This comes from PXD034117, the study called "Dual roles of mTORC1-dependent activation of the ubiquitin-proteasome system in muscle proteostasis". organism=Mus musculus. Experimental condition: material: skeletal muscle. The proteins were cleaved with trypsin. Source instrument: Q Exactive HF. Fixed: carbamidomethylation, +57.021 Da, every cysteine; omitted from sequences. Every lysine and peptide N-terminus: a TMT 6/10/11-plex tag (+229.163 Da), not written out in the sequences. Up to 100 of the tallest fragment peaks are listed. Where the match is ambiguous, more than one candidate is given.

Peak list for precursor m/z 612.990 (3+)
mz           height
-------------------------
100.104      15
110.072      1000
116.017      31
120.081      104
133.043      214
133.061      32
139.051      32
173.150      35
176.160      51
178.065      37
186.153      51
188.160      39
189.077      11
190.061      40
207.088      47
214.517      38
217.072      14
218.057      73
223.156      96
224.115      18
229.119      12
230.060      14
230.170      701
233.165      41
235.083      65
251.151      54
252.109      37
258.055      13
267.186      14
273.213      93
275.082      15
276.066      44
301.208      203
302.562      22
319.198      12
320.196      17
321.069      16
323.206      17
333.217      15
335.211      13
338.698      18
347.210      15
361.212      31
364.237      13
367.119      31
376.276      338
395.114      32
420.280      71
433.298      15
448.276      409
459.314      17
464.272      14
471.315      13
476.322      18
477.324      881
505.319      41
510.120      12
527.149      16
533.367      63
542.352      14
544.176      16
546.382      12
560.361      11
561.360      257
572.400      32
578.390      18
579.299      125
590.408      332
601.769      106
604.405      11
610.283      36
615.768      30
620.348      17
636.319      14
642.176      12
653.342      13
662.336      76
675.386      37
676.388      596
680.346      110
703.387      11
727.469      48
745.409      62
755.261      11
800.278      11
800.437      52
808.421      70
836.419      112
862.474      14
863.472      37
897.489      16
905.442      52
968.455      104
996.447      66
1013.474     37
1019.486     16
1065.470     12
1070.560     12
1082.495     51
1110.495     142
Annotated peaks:
y1: 376.276
y2: 477.324
y3: 590.408
y4: 727.469
y4²⁺: 364.237
b1: 301.208
b2: 448.276
b3: 561.360
b4: 676.388
b5: 836.419
b6: 996.447
b7: 1110.495
y2-H2O: 459.314
y3-H2O: 572.400
b8-NH3²⁺: 615.768
a1: 273.213
a2: 420.280
a3: 533.367
a5: 808.421
a6: 968.455
a7: 1082.495
internal HI-CO: 223.156
internal NH-CO: 224.115
internal ID: 229.119
internal HI: 251.151
internal NH: 252.109
internal CN: 275.082
internal DC: 276.066
internal CC: 321.069
immonium H: 110.072
immonium F: 120.081
immonium C(cam): 133.043
intact tag: 230.170
Leading candidate: AFIDCCNHITK
Match probability: 0.99
Not ruled out: -
Modified residues: only the fixed ones
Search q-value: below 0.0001
Species: Mus musculus
Observed mass: 1835.948 Da
Stretches of unproven order: none